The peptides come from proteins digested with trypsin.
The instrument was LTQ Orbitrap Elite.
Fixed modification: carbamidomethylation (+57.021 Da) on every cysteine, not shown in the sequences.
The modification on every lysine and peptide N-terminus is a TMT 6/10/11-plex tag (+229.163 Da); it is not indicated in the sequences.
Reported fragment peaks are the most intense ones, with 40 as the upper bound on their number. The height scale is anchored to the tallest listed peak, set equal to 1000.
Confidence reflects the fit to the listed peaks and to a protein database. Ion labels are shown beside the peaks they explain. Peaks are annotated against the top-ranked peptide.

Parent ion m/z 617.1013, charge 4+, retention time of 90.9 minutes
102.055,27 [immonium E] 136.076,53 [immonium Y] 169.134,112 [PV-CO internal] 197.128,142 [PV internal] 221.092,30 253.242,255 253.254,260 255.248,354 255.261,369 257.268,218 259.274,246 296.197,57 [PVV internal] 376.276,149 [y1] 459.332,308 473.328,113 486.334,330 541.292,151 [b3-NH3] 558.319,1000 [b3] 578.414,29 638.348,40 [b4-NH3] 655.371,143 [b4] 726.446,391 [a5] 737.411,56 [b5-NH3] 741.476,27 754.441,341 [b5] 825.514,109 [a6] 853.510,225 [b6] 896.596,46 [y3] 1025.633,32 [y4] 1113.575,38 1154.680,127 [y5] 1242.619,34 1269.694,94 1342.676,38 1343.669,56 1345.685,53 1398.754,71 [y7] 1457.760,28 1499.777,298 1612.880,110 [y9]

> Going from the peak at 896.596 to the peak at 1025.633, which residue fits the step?
They sit 129.037 apart, and that matches glutamate (E) (residue mass 129.043).

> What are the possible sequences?
* RGDPVVITEDEEYKK | secure, 99%

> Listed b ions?
b3, b4, b5 and b6.

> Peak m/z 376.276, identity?
The peak at m/z 376.276 is y1: the last residue (K), charge 1+.

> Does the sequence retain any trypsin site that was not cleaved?
Yes: after R1 and K14 (2 in all).